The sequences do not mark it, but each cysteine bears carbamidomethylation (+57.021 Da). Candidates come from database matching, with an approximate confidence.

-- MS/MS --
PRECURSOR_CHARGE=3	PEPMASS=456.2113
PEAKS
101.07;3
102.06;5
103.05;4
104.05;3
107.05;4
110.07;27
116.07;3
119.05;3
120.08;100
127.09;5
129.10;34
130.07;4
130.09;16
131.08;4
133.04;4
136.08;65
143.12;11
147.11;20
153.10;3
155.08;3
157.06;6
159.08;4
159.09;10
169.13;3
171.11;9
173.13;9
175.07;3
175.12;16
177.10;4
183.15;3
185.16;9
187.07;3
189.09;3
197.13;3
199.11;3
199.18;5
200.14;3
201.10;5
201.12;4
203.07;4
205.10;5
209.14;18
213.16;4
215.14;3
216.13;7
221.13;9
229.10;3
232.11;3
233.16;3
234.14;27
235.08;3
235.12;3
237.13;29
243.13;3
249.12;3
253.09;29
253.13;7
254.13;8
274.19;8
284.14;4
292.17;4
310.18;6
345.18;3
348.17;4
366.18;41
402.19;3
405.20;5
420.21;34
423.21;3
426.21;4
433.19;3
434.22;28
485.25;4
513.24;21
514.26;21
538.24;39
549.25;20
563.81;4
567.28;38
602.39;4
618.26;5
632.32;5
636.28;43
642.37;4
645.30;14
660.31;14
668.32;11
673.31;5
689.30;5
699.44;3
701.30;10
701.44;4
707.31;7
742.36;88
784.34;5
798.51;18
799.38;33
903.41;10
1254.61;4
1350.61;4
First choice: DHLFFASDCVR 0.99
Modifications: only the fixed ones
Calculated monoisotopic mass: 1365.6136 Da
Precursor error: -1.1 ppm
Intensity explained: 32%
Source protein: Uncharacterized protein (NEMVEDRAFT_v1g243534, A7S8C3)
Order not shown by the fragments: D1-H2
Peak identities:
imm(F): 120.08
y5: 636.28
b3: 366.18
b2: 253.09
y3: 434.22
imm(H): 110.07
b4: 513.24
y4: 549.25
y1: 175.12
b5: 660.31
y2: 274.19
y6: 707.31
a5: 632.32
y5-H2O: 618.26
y6-H2O: 689.30
imm(C(cam)): 133.04
b3-H2O: 348.17
a4: 485.25
b2-H2O: 235.08

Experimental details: The analysed material came from Nematostella vectensis. Digestion enzyme: trypsin. The spectra were recorded on Q Exactive. Fragment m/z values are singly charged equivalents where a charge could be assigned, and as recorded otherwise.